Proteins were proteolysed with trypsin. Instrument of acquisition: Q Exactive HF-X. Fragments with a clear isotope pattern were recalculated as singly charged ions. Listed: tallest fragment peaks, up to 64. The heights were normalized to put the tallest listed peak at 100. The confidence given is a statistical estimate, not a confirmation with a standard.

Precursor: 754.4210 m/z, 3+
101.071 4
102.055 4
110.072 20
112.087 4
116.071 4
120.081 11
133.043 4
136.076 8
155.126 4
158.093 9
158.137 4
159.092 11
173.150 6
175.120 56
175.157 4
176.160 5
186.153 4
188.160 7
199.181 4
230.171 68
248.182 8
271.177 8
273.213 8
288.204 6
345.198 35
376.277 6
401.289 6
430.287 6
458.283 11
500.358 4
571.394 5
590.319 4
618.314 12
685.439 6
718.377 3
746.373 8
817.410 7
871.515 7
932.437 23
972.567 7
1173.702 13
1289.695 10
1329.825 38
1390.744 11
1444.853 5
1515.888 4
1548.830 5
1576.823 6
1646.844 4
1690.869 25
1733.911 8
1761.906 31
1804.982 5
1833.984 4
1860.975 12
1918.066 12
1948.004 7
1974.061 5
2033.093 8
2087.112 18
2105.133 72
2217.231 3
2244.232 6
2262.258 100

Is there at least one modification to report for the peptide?
Yes, a TMT 6/10/11-plex tag on the N-terminus, carbamidomethylation on C3 and a TMT 6/10/11-plex tag on K7.

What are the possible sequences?
(+229.16)-DLC(+57.02)QADK(+229.16)TWNAVLLR
Confidence in the match: 99%
Runners-up: -

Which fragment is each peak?
| m/z | ion |
|---|---|
| 101.071 | immonium Q |
| 112.087 | immonium R-NH3 |
| 133.043 | immonium C(cam) |
| 158.093 | y1-NH3 |
| 159.092 | immonium W |
| 175.120 | y1 |
| 230.171 | whole tag |
| 271.177 | y2-NH3 |
| 288.204 | y2 |
| 345.198 | b1 |
| 401.289 | y3 |
| 430.287 | a2 |
| 458.283 | b2 |
| 500.358 | y4 |
| 571.394 | y5 |
| 590.319 | a3 |
| 618.314 | b3 |
| 685.439 | y6 |
| 718.377 | a4 |
| 746.373 | b4 |
| 817.410 | b5 |
| 871.515 | y7 |
| 932.437 | b6 |
| 972.567 | y8 |
| 1289.695 | b7 |
| 1329.825 | y9 |
| 1390.744 | b8 |
| 1444.853 | y10 |
| 1515.888 | y11 |
| 1548.830 | a9 |
| 1576.823 | b9 |
| 1690.869 | b10 |
| 1733.911 | a11 |
| 1761.906 | b11 |
| 1860.975 | b12 |
| 1974.061 | b13 |

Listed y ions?
y1, y2, y3, y4, y5, y6, y7, y8, y9, y10 and y11.

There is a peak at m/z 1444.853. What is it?
The annotation at m/z 1444.853 is y10, which stands for the last 10 residues (DKTWNAVLLR), charge 1+.

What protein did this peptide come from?
UDP-glucose 4-epimerase (GALE, Q14376), residues 170 to 184.